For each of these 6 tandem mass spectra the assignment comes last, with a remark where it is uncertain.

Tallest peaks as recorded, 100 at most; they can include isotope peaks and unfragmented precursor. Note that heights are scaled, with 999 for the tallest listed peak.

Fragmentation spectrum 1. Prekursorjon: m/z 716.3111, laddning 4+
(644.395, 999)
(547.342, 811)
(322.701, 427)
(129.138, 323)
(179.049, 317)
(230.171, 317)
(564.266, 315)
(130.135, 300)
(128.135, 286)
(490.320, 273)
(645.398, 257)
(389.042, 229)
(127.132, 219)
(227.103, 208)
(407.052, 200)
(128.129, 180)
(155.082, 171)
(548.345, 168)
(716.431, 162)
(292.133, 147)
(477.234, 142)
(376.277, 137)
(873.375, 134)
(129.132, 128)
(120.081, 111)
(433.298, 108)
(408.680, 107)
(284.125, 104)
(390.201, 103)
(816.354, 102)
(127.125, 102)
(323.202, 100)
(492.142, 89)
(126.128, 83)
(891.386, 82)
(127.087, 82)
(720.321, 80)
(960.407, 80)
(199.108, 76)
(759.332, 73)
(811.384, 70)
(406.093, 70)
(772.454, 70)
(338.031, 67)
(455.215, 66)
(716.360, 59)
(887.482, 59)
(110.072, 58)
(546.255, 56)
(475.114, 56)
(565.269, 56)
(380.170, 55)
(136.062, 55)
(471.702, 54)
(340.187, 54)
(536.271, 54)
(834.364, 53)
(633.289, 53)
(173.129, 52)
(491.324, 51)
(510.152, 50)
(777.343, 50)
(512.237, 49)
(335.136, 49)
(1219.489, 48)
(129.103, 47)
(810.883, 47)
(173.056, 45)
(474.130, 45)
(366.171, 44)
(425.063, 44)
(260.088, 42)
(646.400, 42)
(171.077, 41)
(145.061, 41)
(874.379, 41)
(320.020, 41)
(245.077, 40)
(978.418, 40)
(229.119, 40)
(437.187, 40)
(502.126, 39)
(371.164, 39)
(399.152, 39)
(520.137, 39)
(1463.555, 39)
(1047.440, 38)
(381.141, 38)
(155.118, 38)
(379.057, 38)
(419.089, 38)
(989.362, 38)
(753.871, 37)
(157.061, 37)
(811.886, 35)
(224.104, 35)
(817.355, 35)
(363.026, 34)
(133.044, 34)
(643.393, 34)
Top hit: [TMT6plex]-C[Carbamidomethyl]SSSS[Phospho]GGGSSGDEDGPELDGAPGGGK[TMT6plex] (0.85); or [TMT6plex]-C[Carbamidomethyl]SSS[Phospho]SGGGSSGDEDGPELDGAPGGGK[TMT6plex] (0.10)
The doubt is over which residue is modified.
Species: Mus musculus
Assigned peaks under the best match: 126.128 reporter; 127.087 int. GP-28; 127.125 reporter; 127.132 reporter; 128.129 reporter; 128.135 reporter; 129.132 reporter; 129.138 reporter; 130.135 reporter; 133.044 immonium C(cam); 145.061 int. GS; 155.082 int. GP; 173.056 int. GD; 199.108 int. PE-28; 227.103 int. PE; 229.119 int. LD; 230.171 whole tag; 245.077 int. DE; 260.088 int. SGD; 284.125 int. GPE; 322.701 y5(2+); 323.202 y5(2+) isotope; 340.187 int. PEL; 376.277 y1; 390.201 b1; 399.152 int. EDGP; 433.298 y2; 455.215 int. PELD; 477.234 b2; 490.320 y3; 491.324 y3 isotope; 512.237 int. PELDG; 536.271 a3; 546.255 b3-18; 547.342 y4; 548.345 y4 isotope; 564.266 b3; 565.269 b3 isotope; 633.289 b4-18; 644.395 y5; 645.398 y5 isotope; 646.400 y5 2nd isotope; 720.321 b5-98; 772.454 y7; 777.343 b6-98; 834.364 b7-98; 887.482 y8; 891.386 b8-98; 978.418 b9-98; 989.362 b8

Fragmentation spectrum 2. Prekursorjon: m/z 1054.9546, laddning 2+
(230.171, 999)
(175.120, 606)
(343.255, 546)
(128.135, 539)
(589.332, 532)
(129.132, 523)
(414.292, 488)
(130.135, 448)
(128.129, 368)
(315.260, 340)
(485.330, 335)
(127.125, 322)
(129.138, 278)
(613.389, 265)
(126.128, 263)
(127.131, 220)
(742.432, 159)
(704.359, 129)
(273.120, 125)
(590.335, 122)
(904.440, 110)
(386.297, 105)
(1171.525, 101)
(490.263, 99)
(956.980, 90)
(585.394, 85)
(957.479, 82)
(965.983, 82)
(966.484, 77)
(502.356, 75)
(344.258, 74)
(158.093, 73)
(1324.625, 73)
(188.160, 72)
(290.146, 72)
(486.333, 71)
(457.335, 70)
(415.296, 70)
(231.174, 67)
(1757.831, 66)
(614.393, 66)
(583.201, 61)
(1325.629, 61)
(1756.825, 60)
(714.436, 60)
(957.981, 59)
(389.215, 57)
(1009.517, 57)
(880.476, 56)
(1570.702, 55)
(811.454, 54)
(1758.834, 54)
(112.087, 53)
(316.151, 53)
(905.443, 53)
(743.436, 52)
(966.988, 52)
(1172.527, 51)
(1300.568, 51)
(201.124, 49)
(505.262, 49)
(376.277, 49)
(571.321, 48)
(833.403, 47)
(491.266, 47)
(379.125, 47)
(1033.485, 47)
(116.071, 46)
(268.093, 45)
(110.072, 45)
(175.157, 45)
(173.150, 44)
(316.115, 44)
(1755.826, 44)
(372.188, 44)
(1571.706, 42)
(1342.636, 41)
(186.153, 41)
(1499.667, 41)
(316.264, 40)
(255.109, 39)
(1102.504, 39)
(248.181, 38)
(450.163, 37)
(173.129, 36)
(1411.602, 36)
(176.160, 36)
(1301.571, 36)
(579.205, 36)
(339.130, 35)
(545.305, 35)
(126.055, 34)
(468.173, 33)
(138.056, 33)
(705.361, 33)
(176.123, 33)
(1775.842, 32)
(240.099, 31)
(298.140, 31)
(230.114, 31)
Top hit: [TMT6plex]-LAAQES[Phospho]S[Phospho]EAEDVTVDR (0.99)
Species: Mus musculus
Assigned peaks: 112.087 immonium R-17; 126.128 reporter; 127.125 reporter; 127.131 reporter; 128.129 reporter; 128.135 reporter; 129.132 reporter; 129.138 reporter; 130.135 reporter; 158.093 y1-17; 173.129 int. VT-28; 175.120 y1; 176.123 y1 isotope; 201.124 int. VT; 230.171 whole tag; 231.174 whole tag isotope; 273.120 y2-17; 290.146 y2; 298.140 int. DVT-18; 315.260 a1; 316.115 int. AED; 316.151 int. DVT; 316.264 a1 isotope; 343.255 b1; 344.258 b1 isotope; 372.188 y3-17; 386.297 a2; 389.215 y3; 414.292 b2; 415.296 b2 isotope; 457.335 a3; 485.330 b3; 486.333 b3 isotope; 490.263 y4; 491.266 y4 isotope; 571.321 y5-18; 585.394 a4; 589.332 y5; 590.335 y5 isotope; 613.389 b4; 614.393 b4 isotope; 704.359 y6; 705.361 y6 isotope; 714.436 a5; 742.432 b5; 743.436 b5 isotope; 811.454 b6-98; 833.403 y7; 904.440 y8; 905.443 y8 isotope; 1033.485 y9; 1102.504 y10-98

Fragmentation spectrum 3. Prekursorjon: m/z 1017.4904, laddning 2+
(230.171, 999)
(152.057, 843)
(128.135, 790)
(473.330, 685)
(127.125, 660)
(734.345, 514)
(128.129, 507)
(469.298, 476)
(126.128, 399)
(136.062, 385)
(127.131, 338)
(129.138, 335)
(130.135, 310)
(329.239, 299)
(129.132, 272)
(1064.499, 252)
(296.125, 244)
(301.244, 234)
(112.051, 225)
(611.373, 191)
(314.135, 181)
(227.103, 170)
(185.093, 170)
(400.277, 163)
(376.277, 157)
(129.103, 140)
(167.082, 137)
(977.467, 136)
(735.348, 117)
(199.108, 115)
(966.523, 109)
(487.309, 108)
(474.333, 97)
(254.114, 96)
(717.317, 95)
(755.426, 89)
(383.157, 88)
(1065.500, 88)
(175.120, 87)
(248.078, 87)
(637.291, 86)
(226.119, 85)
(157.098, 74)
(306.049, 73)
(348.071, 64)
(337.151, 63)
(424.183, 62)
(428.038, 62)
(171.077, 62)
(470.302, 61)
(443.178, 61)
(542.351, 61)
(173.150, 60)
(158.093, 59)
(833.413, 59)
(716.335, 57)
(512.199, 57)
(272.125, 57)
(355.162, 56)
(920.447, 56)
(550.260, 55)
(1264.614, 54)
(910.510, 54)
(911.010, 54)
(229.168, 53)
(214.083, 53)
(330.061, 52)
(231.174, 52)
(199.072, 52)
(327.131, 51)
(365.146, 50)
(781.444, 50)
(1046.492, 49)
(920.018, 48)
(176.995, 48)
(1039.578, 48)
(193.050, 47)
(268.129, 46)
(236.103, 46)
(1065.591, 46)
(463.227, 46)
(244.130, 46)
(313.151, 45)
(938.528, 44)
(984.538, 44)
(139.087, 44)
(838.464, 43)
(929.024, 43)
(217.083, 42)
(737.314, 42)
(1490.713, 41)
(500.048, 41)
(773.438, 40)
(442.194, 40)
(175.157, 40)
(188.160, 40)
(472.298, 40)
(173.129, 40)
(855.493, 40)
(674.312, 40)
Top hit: [TMT6plex]-VAS[Phospho]PSQGQVGSSS[Phospho]PK[TMT6plex] (0.50); or [TMT6plex]-VASPS[Phospho]QGQVGSSS[Phospho]PK[TMT6plex] (0.30); or [TMT6plex]-VAS[Phospho]PSQGQVGS[Phospho]SSPK[TMT6plex] (0.05)
The doubt is over which residue is modified.
Species: Mus musculus
Assigned peaks under the best match: 126.128 reporter; 127.125 reporter; 127.131 reporter; 128.129 reporter; 128.135 reporter; 129.132 reporter; 129.138 reporter; 130.135 reporter; 226.119 int. VGS-18; 230.171 whole tag; 231.174 whole tag isotope; 244.130 int. VGS; 301.244 a1; 313.151 int. PSQ; 329.239 b1; 376.277 y1; 400.277 b2; 469.298 b3-98; 470.302 b3-98 isotope; 473.330 y2; 474.333 y2 isotope; 542.351 y3-98; 773.438 y6-98; 781.444 b6-98; 838.464 b7-98; 966.523 b8-98; 1046.492 b8-18; 1064.499 b8; 1065.500 b8 isotope; 1065.591 b9-98

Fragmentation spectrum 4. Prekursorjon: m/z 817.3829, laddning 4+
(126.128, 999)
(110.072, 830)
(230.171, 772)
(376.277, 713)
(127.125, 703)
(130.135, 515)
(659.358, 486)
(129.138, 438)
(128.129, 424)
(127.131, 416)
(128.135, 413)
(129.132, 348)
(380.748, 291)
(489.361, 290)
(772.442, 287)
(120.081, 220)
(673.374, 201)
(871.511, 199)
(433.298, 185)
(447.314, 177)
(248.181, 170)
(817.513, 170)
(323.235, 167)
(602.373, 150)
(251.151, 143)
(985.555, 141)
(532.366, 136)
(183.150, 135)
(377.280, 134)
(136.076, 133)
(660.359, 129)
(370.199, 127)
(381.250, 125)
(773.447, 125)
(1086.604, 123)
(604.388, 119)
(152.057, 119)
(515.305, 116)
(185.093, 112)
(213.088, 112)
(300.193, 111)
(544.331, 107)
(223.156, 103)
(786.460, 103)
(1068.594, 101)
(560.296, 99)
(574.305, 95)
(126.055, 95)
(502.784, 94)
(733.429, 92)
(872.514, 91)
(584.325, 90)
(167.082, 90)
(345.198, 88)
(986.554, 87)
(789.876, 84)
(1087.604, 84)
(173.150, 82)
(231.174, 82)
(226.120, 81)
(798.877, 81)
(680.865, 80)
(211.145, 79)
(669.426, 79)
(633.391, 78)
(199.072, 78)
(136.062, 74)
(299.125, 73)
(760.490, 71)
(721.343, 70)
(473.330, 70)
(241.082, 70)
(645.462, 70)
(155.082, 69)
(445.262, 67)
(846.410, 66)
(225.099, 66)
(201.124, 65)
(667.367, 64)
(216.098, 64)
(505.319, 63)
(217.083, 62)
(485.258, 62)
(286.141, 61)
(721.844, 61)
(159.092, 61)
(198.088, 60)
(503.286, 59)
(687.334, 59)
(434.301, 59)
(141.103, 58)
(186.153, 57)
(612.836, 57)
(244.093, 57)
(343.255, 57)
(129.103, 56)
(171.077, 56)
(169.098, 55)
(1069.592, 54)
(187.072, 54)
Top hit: unassigned

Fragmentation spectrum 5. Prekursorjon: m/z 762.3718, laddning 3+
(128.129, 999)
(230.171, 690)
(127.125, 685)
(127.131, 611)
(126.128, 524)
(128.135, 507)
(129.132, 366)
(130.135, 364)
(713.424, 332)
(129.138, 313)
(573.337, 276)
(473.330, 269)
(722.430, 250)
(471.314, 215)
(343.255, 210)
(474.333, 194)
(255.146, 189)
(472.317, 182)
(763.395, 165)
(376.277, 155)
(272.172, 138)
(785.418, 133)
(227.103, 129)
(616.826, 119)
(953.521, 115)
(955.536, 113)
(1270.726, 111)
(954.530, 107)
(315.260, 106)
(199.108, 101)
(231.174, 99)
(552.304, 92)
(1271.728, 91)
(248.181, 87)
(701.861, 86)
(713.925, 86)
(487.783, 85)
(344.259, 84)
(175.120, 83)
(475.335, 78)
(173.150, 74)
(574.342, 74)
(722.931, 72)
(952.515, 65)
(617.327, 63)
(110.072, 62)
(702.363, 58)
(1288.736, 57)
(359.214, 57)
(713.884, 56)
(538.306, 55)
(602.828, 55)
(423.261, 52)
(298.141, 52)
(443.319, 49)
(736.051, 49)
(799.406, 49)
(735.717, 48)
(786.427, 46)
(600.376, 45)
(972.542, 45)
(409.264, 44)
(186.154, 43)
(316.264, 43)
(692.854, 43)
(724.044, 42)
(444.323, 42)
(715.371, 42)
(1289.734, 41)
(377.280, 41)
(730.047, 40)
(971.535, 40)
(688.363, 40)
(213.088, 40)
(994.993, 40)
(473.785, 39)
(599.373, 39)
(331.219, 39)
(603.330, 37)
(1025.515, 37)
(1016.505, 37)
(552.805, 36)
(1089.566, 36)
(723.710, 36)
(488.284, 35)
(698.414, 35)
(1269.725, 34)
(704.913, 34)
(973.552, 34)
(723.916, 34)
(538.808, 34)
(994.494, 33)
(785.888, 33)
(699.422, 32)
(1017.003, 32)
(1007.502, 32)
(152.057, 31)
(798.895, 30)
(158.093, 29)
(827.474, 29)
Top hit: [TMT6plex]-EK[TMT6plex]EEEETS[Phospho]PDTSIPR (0.90); or [TMT6plex]-EK[TMT6plex]EEEET[Phospho]SPDTSIPR (0.10)
The doubt is over which residue is modified.
Species: Mus musculus
Assigned peaks under the best match: 126.128 reporter; 127.125 reporter; 127.131 reporter; 128.129 reporter; 128.135 reporter; 129.132 reporter; 129.138 reporter; 130.135 reporter; 158.093 y1-17; 175.120 y1; 230.171 whole tag; 231.174 whole tag isotope; 255.146 y2-17; 272.172 y2; 331.219 a1; 359.214 b1; 423.261 b3(2+); 487.783 b4(2+); 488.284 b4(2+) isotope; 552.304 b5(2+); 552.805 b5(2+) isotope; 573.337 y5; 574.342 y5 isotope; 616.826 b6(2+); 617.327 b6(2+) isotope; 688.363 y6; 701.861 b8-98(2+); 702.363 b8-98(2+) isotope; 785.418 y7; 786.427 y7 isotope

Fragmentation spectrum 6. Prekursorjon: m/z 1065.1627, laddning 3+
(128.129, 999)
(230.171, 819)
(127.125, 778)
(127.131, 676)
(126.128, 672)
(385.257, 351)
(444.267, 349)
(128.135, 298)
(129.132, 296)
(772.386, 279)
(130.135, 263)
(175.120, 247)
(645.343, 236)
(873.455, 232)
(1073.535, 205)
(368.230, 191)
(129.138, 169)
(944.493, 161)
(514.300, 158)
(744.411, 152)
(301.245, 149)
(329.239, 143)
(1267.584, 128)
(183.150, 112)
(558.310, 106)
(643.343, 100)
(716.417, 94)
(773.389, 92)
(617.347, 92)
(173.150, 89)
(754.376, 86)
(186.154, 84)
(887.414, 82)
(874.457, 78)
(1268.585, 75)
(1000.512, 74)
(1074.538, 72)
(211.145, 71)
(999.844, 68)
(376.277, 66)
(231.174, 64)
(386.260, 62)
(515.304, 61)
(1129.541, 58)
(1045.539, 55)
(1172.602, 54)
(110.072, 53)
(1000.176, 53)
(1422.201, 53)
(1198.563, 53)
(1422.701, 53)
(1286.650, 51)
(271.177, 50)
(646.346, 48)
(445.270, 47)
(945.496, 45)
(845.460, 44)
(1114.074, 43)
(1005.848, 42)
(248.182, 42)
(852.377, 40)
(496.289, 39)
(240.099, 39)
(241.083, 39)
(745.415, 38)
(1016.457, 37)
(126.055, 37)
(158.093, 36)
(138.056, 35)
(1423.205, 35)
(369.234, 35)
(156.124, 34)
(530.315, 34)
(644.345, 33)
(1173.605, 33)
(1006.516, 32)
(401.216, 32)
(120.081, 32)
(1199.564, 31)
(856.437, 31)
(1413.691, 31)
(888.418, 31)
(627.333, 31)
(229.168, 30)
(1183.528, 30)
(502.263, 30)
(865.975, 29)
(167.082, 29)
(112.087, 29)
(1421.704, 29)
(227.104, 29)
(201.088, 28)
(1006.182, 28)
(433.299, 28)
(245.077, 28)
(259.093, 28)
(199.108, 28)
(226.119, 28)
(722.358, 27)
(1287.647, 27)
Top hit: [TMT6plex]-VDNSVEAEVNSK[TMT6plex]S[Phospho]S[Phospho]LEDEEEPIR (0.75); or [TMT6plex]-VDNSVEAEVNS[Phospho]K[TMT6plex]SS[Phospho]LEDEEEPIR (0.20)
The doubt is over which residue is modified.
Species: Mus musculus
Assigned peaks under the best match: 112.087 immonium R-17; 126.128 reporter; 127.125 reporter; 127.131 reporter; 128.129 reporter; 128.135 reporter; 129.132 reporter; 129.138 reporter; 130.135 reporter; 158.093 y1-17; 175.120 y1; 183.150 int. PI-28; 199.108 int. EP-28; 201.088 int. EA; 211.145 int. PI; 227.104 int. EP; 230.171 whole tag; 231.174 whole tag isotope; 241.083 int. EE-18; 245.077 int. ED; 259.093 int. EE; 271.177 y2-17; 301.245 a1; 329.239 b1; 368.230 y3-17; 369.234 y3-17 isotope; 385.257 y3; 386.260 y3 isotope; 444.267 b2; 445.270 b2 isotope; 496.289 y4-18; 514.300 y4; 515.304 y4 isotope; 530.315 a3; 558.310 b3; 617.347 a4; 627.333 b4-18; 643.343 y5; 644.345 y5 isotope; 645.343 b4; 646.346 b4 isotope; 716.417 a5; 744.411 b5; 745.415 b5 isotope; 754.376 y6-18; 772.386 y6; 773.389 y6 isotope; 845.460 a6; 865.975 b12(2+); 873.455 b6; 874.457 b6 isotope; 887.414 y7; 888.418 y7 isotope; 944.493 b7; 945.496 b7 isotope; 1016.457 y8; 1045.539 a8; 1073.535 b8; 1074.538 b8 isotope; 1129.541 y9; 1172.602 b9; 1173.605 b9 isotope; 1198.563 y10-98; 1199.564 y10-98 isotope; 1286.650 b10; 1287.647 b10 isotope

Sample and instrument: Sample origin: Mus musculus.